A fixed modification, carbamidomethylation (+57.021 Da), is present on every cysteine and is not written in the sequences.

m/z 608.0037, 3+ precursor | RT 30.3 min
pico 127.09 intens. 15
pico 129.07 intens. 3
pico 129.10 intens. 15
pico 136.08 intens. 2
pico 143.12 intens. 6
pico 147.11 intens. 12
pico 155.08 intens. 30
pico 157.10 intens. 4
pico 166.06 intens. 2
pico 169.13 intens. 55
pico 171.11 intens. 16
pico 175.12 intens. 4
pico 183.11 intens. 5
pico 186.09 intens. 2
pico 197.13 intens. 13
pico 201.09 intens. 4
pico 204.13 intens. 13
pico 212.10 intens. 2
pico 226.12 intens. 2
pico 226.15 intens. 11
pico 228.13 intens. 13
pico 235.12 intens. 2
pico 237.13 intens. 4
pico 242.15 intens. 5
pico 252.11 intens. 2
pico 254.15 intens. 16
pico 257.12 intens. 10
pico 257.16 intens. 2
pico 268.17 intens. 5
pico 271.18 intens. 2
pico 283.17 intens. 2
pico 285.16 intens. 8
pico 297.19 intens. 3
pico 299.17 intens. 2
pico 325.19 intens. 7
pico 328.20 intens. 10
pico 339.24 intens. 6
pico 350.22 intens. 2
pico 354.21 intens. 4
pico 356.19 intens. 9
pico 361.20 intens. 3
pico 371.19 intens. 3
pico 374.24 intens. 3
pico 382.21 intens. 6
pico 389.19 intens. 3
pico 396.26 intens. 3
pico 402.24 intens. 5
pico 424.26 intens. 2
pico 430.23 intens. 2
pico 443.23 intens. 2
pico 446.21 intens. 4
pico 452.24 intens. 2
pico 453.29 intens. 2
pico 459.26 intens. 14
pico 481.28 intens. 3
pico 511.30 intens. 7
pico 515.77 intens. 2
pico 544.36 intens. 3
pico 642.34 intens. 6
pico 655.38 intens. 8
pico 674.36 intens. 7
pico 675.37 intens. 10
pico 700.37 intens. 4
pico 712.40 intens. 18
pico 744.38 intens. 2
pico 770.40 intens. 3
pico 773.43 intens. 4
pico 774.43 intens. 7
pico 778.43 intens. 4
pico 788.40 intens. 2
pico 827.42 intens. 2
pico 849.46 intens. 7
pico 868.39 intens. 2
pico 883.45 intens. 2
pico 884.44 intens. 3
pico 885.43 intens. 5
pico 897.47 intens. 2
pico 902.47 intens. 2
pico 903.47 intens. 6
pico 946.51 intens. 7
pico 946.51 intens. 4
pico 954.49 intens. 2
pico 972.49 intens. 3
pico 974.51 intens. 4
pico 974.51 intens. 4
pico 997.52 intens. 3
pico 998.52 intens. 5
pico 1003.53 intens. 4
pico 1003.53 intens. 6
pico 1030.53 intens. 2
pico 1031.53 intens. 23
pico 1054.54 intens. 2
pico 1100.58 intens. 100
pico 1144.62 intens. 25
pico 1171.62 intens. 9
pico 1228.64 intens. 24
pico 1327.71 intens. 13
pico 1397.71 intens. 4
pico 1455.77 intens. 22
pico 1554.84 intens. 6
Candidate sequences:
  IGPVGAVGAPGPHGPVGPTGK (near certain, 99%)
Molecular formula: C82H132N24O23
Monoisotopic mass: 1820.9897 Da
Mass error: -0.2 ppm
Bonds covered: 17 of 20
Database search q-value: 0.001
Protein: Collagen alpha-2(I) chain (COL1A2, O46392)
Protein's organism: Canis lupus
Peak identities: 1100.58: y12, 1228.64: y14, 1455.77: y17, 712.40: y8, 171.11: b2, 254.15: int(GPV), 129.10: y1-H2O, 459.26: y5, 228.13: int(VGA), 1327.71: y15, 204.13: y2, 147.11: y1, 1171.62: y13, 655.38: y7, 285.16: int(GAVG), 849.46: y9, 325.19: int(PVGA), 946.51: y10, 143.12: a2, 1003.53: y11, 1554.84: y18, 402.24: y4, 268.17: b3, 446.21: int(PGPHG), 396.26: a5, 389.19: int(PGPH), 481.28: int(PVGAVG), 299.17: int(AVGA), 226.12: int(GAP), 424.26: b5

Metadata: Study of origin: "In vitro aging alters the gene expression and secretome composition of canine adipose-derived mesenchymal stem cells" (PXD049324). Derived from Canis lupus familiaris. The proteins were cleaved with trypsin. Spectra from Q Exactive Plus.